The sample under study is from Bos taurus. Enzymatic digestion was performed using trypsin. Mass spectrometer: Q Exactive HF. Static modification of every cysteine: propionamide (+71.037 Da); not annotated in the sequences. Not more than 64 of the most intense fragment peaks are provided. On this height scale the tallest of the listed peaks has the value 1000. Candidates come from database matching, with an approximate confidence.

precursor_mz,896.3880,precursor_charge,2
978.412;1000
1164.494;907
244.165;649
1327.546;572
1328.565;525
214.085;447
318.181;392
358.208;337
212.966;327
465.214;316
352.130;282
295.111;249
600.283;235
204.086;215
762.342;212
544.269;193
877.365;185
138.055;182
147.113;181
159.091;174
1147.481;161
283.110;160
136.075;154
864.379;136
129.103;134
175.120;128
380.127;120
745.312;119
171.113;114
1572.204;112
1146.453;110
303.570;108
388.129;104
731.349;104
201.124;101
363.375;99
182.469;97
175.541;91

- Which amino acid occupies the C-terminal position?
  K, that is, lysine.

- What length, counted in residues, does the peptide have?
  14 residues in total.

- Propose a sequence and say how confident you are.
  LGFM(+15.99)YWTDW(+31.99)GENPK (90%)

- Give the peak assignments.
  978.412,y8
1164.494,y9
244.165,y2
1327.546,y10
318.181,b3
358.208,y3
465.214,b4
352.130,GFM(+15.99) internal
295.111,FM(+15.99) internal
762.342,y6
544.269,y5
877.365,y7
147.113,y1
159.091,imm(W)
1147.481,y9-NH3
136.075,imm(Y)
129.103,y1-H2O
745.312,y6-NH3
171.113,b2

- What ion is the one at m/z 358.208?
  m/z 358.208: y3, the last 3 residues (NPK), charge 1+.

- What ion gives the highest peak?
  Identity of m/z 978.412: y8 - the last 8 residues (TDWGENPK), charge 1+.

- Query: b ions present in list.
  b2, b3 and b4.

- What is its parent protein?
  Low-density lipoprotein receptor-related protein 2 (LRP2, F1N6H1), residues 4193 to 4206.